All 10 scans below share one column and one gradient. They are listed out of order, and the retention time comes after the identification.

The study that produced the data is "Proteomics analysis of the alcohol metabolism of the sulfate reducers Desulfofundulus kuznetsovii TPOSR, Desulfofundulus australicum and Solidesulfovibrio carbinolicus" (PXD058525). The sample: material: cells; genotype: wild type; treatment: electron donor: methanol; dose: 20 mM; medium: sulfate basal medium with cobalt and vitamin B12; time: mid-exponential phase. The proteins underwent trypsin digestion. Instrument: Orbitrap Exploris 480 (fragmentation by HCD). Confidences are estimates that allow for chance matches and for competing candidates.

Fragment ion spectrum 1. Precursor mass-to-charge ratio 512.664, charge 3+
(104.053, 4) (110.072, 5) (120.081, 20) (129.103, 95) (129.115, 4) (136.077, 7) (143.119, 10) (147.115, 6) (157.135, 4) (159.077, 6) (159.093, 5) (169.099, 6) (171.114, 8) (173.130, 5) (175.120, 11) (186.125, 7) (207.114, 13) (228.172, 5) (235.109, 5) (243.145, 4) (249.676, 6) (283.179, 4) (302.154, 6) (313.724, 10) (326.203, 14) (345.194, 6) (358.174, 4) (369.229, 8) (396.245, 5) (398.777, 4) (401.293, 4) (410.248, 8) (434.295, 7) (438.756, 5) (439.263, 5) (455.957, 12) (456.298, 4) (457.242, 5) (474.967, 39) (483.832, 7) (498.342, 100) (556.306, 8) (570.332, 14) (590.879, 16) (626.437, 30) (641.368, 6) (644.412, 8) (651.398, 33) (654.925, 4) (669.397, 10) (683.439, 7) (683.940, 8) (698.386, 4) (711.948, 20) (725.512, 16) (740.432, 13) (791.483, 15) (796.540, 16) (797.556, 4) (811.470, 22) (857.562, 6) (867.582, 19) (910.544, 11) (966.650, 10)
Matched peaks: 175.12 (y1), 401.29 (y3), 498.34 (y4), 249.68 (y4²⁺), 626.44 (y5), 313.72 (y5²⁺), 725.51 (y6), 796.54 (y7), 398.78 (y7²⁺), 867.58 (y8), 434.30 (y8²⁺), 966.65 (y9), 483.83 (y9²⁺), 590.88 (y11²⁺), 654.93 (y12²⁺), 683.44 (y13²⁺), 455.96 (y13³⁺), 711.95 (y14²⁺), 474.97 (y14³⁺), 171.11 (b2), 570.33 (b6), 669.40 (b7), 740.43 (b8), 811.47 (b9), 910.54 (b10), 143.12 (a2), 186.13 (int GK), 228.17 (int VK), 243.15 (int GGK), 358.17 (int GGKD), 129.12 (Imm-R), 683.94 (y13²⁺ 13C)
First choice: LGGKDVVAAVKPLLR
Confidence: almost certain
Eluted at 27.3 min

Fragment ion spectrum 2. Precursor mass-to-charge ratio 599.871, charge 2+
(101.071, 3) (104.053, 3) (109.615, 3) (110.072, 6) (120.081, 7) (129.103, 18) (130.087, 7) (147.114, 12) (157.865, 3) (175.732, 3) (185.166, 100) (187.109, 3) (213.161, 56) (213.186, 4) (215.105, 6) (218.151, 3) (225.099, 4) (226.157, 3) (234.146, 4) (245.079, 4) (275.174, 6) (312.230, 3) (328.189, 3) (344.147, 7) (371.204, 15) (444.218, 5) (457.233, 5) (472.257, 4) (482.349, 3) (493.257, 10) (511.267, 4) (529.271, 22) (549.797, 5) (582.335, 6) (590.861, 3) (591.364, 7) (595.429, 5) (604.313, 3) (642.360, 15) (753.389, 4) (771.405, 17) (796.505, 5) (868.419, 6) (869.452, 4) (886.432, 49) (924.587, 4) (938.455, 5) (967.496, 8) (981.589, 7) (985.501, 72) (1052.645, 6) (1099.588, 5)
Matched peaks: 147.11 (y1), 218.15 (y2), 275.17 (y3), 604.31 (y7), 482.35 (b4), 595.43 (b5), 796.51 (b8), 981.59 (b10), 129.10 (y1-H2O), 130.09 (y1-NH3), 472.26 (y5-H2O), 529.27 (y6-H2O), 590.86 (parent-H2O²⁺), 591.36 (parent-NH3²⁺), 101.07 (Imm-Q)
First choice: RLLVLGGSQGAK
Confidence: almost certain
Eluted at 18.1 min

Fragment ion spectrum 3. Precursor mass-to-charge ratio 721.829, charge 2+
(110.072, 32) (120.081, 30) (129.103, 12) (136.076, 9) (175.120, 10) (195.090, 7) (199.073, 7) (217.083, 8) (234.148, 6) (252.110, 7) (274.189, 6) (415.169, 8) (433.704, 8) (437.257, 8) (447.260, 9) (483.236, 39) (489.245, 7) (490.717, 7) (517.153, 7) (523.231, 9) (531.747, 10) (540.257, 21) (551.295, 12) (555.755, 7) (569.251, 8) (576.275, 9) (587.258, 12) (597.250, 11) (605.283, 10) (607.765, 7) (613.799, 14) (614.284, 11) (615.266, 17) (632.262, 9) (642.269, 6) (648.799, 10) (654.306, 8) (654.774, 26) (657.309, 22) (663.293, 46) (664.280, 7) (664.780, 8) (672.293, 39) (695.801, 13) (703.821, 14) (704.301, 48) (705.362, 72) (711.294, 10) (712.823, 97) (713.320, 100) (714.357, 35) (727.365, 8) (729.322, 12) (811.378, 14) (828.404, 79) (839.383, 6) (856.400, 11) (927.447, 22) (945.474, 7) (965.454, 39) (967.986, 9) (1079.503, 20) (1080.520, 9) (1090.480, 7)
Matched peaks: 274.19 (y2), 437.26 (y3), 551.30 (y4), 714.36 (y5), 828.40 (y6), 965.45 (y7), 483.24 (y7²⁺), 1079.50 (y8), 540.26 (y8²⁺), 613.80 (y9²⁺), 657.31 (y10²⁺), 217.08 (b2), 615.27 (b5), 663.29 (b10²⁺), 811.38 (y6-NH3), 531.75 (y8-NH3²⁺), 605.28 (y9-NH3²⁺), 648.80 (y10-NH3²⁺), 199.07 (b2-H2O), 597.25 (b5-H2O), 711.29 (b6-H2O), 654.77 (b10-NH3²⁺), 587.26 (a5), 712.82 (parent-H2O²⁺), 713.32 (parent-NH3²⁺), 252.11 (int NH), 110.07 (Imm-H), 120.08 (Imm-F), 136.08 (Imm-Y)
First choice: ESFNHNYNYRV
Confidence: almost certain
Eluted at 19.7 min

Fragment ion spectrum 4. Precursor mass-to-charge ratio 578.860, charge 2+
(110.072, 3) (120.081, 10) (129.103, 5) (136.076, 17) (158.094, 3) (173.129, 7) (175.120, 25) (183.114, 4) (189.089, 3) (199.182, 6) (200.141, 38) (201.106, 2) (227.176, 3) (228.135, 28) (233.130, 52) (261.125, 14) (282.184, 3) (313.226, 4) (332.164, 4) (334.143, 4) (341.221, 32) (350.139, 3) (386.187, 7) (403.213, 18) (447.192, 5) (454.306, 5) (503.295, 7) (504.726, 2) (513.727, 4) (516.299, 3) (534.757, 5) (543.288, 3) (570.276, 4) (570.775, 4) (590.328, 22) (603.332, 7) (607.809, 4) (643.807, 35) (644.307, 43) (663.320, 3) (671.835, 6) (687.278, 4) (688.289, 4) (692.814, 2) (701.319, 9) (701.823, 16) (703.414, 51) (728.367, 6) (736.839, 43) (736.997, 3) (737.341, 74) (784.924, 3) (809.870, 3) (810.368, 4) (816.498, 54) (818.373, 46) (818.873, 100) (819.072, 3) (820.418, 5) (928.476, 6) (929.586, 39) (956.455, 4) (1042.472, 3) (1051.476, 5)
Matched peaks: 175.12 (y1), 503.30 (y4), 590.33 (y5), 703.41 (y6), 816.50 (y7), 929.59 (y8), 228.14 (b2), 341.22 (b3), 454.31 (b4), 158.09 (y1-NH3), 200.14 (a2), 313.23 (a3)
First choice: NLLILSSQIR
Confidence: almost certain
Eluted at 32.6 min

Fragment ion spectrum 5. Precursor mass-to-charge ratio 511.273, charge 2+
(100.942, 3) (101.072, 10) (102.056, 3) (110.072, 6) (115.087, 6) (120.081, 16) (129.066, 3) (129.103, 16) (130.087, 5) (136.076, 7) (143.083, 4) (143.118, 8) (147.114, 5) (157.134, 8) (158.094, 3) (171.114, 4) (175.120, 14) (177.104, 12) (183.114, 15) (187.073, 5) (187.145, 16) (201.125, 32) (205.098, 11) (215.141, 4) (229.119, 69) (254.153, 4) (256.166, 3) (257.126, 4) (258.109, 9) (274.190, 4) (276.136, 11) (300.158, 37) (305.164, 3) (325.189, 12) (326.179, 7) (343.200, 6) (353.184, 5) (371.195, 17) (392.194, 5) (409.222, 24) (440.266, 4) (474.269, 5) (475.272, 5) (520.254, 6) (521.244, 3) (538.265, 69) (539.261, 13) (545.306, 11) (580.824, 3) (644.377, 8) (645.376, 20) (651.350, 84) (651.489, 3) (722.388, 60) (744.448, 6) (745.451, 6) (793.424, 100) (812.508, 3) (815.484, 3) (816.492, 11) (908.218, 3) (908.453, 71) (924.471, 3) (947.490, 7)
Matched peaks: 175.12 (y1), 409.22 (y3), 538.27 (y4), 651.35 (y5), 326.18 (y5²⁺), 722.39 (y6), 793.42 (y7), 908.45 (y8), 229.12 (b2), 300.16 (b3), 371.20 (b4), 158.09 (y1-NH3), 305.16 (y2-NH3), 392.19 (y3-NH3), 520.25 (y4-H2O), 353.18 (b4-H2O), 201.13 (a2), 343.20 (a4), 115.09 (int AA-CO), 143.08 (int AA), 187.07 (int DA), 256.17 (int AAI), 258.11 (int DAA), 102.06 (Imm-E), 120.08 (Imm-F)
First choice: LDAAIESFR
Confidence: almost certain
Looks chimeric with: GFAVVAAEVR, 2+, precursor 509.79. Ions: 205.10 (b2), 274.19 (y2), 276.14 (b3), 474.27 (y4), 545.31 (y5), 644.38 (y6)
Eluted at 26.1 min

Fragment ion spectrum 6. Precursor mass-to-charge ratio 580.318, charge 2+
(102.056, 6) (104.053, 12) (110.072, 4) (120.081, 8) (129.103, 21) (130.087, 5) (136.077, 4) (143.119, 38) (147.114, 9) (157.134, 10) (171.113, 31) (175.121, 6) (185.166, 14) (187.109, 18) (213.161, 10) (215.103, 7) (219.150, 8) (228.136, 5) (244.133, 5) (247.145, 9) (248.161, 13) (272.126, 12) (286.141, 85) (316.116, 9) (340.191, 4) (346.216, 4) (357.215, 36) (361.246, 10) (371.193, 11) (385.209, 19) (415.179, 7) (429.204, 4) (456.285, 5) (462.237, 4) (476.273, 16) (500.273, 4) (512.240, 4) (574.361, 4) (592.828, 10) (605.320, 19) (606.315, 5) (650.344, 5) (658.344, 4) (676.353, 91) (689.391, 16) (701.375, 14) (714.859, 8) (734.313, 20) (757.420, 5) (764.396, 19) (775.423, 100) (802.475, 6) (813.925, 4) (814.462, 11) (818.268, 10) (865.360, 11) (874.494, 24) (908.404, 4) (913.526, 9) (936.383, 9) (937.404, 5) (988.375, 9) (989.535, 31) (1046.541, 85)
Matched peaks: 147.11 (y1), 248.16 (y2), 361.25 (y3), 476.27 (y4), 605.32 (y5), 676.35 (y6), 775.42 (y7), 874.49 (y8), 1046.54 (y10), 171.11 (b2), 286.14 (b3), 385.21 (b4), 129.10 (y1-H2O), 130.09 (y1-NH3), 658.34 (y6-H2O), 143.12 (a2), 357.22 (a4), 187.11 (int DV-CO), 215.10 (int DV), 272.13 (int GDV), 316.12 (int AED), 371.19 (int GDVV), 102.06 (Imm-E)
First choice: IGDVVAEDLTK
Confidence: almost certain
Eluted at 24.7 min

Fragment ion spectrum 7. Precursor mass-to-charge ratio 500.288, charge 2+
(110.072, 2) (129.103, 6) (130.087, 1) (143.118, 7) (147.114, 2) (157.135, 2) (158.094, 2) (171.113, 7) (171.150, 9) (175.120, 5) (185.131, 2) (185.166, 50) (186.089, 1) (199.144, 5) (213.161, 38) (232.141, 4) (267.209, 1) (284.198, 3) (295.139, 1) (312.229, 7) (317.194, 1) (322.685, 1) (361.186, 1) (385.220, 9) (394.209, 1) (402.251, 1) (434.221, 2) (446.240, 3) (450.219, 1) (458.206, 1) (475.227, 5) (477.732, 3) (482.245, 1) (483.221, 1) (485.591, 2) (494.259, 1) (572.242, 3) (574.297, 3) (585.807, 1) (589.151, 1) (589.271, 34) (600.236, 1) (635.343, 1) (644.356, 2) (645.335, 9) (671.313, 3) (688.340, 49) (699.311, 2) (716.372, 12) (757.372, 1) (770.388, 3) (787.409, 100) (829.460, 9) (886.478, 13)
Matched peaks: 175.12 (y1), 232.14 (y2), 361.19 (y3), 475.23 (y4), 589.27 (y5), 295.14 (y5²⁺), 688.34 (y6), 787.41 (y7), 394.21 (y7²⁺), 886.48 (y8), 213.16 (b2), 312.23 (b3), 158.09 (y1-NH3), 458.21 (y4-NH3), 572.24 (y5-NH3), 671.31 (y6-NH3), 770.39 (y7-NH3), 185.17 (a2), 171.15 (int VV-CO), 199.14 (int VV)
First choice: IVVVNNEGR
Confidence: almost certain
Eluted at 13.4 min

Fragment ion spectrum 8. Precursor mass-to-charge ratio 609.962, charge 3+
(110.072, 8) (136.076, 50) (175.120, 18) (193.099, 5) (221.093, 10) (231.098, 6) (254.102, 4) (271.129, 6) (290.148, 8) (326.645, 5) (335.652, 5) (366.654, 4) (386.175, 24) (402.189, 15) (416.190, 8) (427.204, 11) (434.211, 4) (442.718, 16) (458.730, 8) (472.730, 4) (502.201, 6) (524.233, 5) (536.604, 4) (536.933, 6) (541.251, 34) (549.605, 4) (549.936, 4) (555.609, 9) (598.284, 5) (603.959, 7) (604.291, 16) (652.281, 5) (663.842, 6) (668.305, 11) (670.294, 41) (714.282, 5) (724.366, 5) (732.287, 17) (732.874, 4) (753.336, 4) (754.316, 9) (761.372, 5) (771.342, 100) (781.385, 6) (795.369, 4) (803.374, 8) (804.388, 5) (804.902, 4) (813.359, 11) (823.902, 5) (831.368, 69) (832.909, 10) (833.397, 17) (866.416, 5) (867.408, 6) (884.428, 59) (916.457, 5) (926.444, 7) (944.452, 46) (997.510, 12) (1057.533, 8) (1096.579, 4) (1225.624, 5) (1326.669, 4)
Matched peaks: 175.12 (y1), 290.15 (y2), 427.20 (y3), 541.25 (y4), 271.13 (y4²⁺), 670.29 (y5), 335.65 (y5²⁺), 771.34 (y6), 386.18 (y6²⁺), 884.43 (y7), 442.72 (y7²⁺), 997.51 (y8), 1096.58 (y9), 1225.62 (y10), 1326.67 (y11), 663.84 (y11²⁺), 804.39 (y14²⁺), 536.60 (y14³⁺), 832.91 (y15²⁺), 555.61 (y15³⁺), 221.09 (b2), 502.20 (b5), 366.65 (b7²⁺), 831.37 (b8), 416.19 (b8²⁺), 944.45 (b9), 472.73 (b9²⁺), 1057.53 (b10), 652.28 (y5-H2O), 326.65 (y5-H2O²⁺), 753.34 (y6-H2O), 754.32 (y6-NH3), 866.42 (y7-H2O), 867.41 (y7-NH3), 823.90 (y15-H2O²⁺), 714.28 (b7-H2O), 813.36 (b8-H2O), 926.44 (b9-H2O), 193.10 (a2), 803.37 (a8), 916.46 (a9), 603.96 (parent-H2O³⁺), 604.29 (parent-NH3³⁺), 231.10 (int TE), 110.07 (Imm-H), 136.08 (Imm-Y), 536.93 (y14³⁺ 13C)
First choice: YGSGHTEVILTENHDR
Confidence: almost certain
Eluted at 15.0 min

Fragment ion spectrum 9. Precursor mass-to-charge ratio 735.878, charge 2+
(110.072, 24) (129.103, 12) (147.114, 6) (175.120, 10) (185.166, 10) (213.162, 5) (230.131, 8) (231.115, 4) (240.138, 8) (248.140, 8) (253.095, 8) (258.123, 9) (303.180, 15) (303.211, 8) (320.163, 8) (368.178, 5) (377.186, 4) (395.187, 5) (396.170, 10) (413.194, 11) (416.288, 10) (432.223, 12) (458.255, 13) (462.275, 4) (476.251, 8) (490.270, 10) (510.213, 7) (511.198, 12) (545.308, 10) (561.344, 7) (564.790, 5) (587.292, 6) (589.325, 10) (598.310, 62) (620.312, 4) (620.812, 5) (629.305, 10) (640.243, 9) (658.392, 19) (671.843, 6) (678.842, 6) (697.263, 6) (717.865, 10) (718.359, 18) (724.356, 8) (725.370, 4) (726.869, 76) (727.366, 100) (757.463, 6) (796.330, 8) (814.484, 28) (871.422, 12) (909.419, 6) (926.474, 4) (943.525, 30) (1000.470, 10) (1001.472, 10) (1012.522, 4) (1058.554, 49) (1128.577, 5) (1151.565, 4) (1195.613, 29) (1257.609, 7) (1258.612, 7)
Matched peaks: 175.12 (y1), 303.18 (y2), 432.22 (y3), 545.31 (y4), 658.39 (y5), 757.46 (y6), 814.48 (y7), 943.53 (y8), 1058.55 (y9), 1195.61 (y10), 598.31 (y10²⁺), 671.84 (y11²⁺), 413.19 (b3), 258.12 (b2-H2O), 395.19 (b3-H2O), 396.17 (b3-NH3), 510.21 (b4-H2O), 511.20 (b4-NH3), 640.24 (b5-NH3), 697.26 (b6-NH3), 796.33 (b7-NH3), 909.42 (b8-NH3), 248.14 (a2), 726.87 (parent-H2O²⁺), 727.37 (parent-NH3²⁺), 253.10 (int HD), 110.07 (Imm-H)
First choice: QFHDEGVLIEQR
Confidence: almost certain
Looks chimeric with: LVEKEFHEPWR, 2+, precursor 735.38. Ions: 213.16 (b2), 458.26 (y3), 724.36 (y5), 871.42 (y6), 1000.47 (y7), 1012.52 (b8), 1257.61 (y9)
Eluted at 21.2 min

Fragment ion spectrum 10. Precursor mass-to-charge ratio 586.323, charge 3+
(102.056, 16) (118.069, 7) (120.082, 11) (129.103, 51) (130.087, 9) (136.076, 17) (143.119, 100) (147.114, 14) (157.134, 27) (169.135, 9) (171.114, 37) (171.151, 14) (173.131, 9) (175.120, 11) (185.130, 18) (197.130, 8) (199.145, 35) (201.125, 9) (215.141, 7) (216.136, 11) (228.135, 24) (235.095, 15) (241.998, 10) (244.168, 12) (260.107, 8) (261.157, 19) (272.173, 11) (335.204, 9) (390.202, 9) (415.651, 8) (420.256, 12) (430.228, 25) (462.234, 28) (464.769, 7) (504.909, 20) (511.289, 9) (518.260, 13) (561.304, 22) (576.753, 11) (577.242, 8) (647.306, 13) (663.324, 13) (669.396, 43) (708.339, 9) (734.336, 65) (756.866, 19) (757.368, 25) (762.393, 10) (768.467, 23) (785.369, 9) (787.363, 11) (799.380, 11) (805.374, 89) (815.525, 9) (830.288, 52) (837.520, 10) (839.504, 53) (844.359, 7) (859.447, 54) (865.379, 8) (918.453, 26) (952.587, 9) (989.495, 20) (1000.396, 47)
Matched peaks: 147.11 (y1), 261.16 (y3), 390.20 (y4), 518.26 (y5), 647.31 (y6), 734.34 (y7), 805.37 (y8), 918.45 (y9), 989.50 (y10), 216.14 (b2), 669.40 (b7), 335.20 (b7²⁺), 768.47 (b8), 839.50 (b9), 420.26 (b9²⁺), 952.59 (b10), 129.10 (y1-H2O), 130.09 (y1-NH3), 787.36 (y8-H2O), 511.29 (int PSGVVA), 102.06 (Imm-E)
First choice: SKLPSGVVAIASEQEGGK
Confidence: almost certain
Eluted at 23.2 min